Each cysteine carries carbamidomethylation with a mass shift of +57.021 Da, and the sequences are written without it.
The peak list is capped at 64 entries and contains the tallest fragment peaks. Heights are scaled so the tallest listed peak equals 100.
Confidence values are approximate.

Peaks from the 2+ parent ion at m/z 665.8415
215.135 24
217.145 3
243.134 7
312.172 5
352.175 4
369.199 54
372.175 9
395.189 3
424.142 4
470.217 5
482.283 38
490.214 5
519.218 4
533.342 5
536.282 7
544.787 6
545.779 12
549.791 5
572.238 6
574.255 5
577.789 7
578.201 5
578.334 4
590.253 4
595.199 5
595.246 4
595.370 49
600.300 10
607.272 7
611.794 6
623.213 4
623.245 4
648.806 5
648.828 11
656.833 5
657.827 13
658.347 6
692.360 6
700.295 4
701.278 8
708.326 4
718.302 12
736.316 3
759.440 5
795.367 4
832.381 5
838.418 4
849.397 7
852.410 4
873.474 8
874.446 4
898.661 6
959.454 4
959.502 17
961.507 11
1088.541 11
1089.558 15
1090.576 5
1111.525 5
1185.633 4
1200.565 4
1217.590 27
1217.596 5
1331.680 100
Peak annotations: 312.172 -> y2+; 369.199 -> y3+; 482.283 -> y4+; 595.370 -> y5+; 959.502 -> y8+; 1088.541 -> y9+; 1217.590 -> y10+; 243.134 -> b2+; 372.175 -> b3+; 736.316 -> b6+; 849.397 -> b7+; 352.175 -> y3-NH3+; 578.334 -> y5-NH3+; 1200.565 -> y10-NH3+; 600.300 -> y10-H2O++; 718.302 -> b6-H2O+; 832.381 -> b7-NH3+; 215.135 -> a2+; 656.833 -> parent-H2O++
Peptide candidates: {"IEESNYIIGHR": "confident, 99%"}
Elemental formula: C58H91N17O19
Calculated monoisotopic mass: 1329.6677 Da
Precursor error: +0.6 ppm
Explained intensity: 45%
Neutral mass: 1329.668 Da

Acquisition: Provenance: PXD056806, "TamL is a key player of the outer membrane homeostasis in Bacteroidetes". The sample was sourced from Flavobacterium johnsoniae. Recorded for this sample: medium: CYE medium. The peptides result from digestion with trypsin. The mass spectrometer used for acquisition was timsTOF Pro.